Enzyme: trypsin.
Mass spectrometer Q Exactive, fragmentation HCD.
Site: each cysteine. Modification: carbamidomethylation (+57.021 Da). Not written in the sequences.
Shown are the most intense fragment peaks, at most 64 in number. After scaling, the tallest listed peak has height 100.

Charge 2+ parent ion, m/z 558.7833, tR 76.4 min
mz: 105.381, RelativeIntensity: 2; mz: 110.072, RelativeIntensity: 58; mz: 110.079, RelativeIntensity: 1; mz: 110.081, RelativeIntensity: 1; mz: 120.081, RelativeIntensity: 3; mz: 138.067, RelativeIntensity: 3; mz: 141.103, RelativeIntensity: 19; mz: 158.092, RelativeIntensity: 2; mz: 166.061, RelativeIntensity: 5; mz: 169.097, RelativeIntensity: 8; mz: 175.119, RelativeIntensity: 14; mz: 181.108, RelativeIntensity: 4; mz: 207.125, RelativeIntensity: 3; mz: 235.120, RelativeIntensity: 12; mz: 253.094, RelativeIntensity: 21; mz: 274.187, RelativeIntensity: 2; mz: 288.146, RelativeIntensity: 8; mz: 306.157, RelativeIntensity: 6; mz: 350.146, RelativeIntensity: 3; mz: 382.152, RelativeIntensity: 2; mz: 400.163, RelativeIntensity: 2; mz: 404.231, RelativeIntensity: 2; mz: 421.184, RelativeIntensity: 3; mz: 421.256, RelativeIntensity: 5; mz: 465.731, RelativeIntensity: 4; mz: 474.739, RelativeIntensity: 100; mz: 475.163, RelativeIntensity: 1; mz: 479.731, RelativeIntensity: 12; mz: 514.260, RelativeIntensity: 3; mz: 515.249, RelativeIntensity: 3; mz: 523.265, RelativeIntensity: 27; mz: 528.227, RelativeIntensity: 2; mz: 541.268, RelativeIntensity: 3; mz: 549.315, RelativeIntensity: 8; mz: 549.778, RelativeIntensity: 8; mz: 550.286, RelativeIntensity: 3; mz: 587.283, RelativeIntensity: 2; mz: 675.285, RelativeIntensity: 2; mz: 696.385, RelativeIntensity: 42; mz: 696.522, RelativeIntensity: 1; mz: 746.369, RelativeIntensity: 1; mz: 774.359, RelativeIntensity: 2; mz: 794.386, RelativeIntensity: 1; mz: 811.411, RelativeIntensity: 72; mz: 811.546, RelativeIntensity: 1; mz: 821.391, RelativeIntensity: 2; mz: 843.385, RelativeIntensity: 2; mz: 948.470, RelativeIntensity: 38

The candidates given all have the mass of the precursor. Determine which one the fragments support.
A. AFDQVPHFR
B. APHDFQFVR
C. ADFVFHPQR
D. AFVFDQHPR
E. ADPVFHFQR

B

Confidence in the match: very strong, 99%
Interpreted peaks: immonium H at 110.072 | immonium F at 120.081 | a2 at 141.103 | y1-17 at 158.092 | b2 at 169.097 | y1 at 175.119 | internal PH-28 at 207.125 | internal PH at 235.120 | internal HD at 253.094 | y2 at 274.187 | b3-18 at 288.146 | b3 at 306.157 | internal PHD at 350.146 | internal HDF at 400.163 | y3-17 at 404.231 | b4 at 421.184 | y3 at 421.256 | y7-18^2 at 465.731 | y7^2 at 474.739 | y8-18^2 at 514.260 | y8^2 at 523.265 | y4 at 549.315 | precursor-18^2 at 549.778 | y5 at 696.385 | y6-17 at 794.386 | y6 at 811.411 | b7 at 843.385 | y7 at 948.470